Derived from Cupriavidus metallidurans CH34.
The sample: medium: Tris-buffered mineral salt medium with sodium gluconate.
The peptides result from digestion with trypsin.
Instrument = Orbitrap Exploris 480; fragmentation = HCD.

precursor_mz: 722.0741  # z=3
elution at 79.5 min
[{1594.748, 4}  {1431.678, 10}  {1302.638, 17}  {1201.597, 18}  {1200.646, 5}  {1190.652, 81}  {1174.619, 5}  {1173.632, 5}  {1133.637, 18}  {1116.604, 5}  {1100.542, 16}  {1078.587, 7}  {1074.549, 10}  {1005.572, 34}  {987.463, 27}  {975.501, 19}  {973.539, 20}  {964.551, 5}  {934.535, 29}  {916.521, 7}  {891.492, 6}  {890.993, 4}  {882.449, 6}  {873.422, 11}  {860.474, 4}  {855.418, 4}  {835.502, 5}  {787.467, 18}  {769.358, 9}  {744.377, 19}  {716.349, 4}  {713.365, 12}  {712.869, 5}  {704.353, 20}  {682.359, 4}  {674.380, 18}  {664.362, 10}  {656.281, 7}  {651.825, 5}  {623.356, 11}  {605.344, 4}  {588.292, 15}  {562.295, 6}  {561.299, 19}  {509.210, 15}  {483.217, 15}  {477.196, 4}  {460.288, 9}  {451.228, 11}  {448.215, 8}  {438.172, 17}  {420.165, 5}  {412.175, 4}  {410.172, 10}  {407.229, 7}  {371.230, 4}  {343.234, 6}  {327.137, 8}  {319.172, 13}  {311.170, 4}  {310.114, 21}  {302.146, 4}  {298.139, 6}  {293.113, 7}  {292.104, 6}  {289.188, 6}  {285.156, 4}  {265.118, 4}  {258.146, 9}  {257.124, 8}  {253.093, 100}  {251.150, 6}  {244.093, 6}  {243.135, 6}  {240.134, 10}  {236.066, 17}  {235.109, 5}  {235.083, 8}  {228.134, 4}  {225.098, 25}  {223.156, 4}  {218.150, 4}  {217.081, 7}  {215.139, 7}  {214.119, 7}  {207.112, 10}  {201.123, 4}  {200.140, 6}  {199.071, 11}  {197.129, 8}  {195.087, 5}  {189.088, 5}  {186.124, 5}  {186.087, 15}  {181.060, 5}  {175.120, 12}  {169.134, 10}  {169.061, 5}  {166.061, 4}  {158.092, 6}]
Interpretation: HLGTTIVIENLGGAGGTIGAK(+57.02)K (speculative, 30%); or HLGTTIVIENLGGAGGTIGAKK(+57.02) (speculative, 5%)
The peaks do not settle the modification site.
Observed mass: 2163.200 Da
Annotated peaks (top candidate): 223.156 -> a_2 | 251.150 -> b_2 | 460.288 -> y_4 | 605.344 -> b_6-H2O | 623.356 -> b_6 | 835.502 -> b_8 | 916.521 -> y_10 | 964.551 -> b_9 | 973.539 -> y_11 | 1005.572 -> y_21-NH3^2 | 1078.587 -> b_10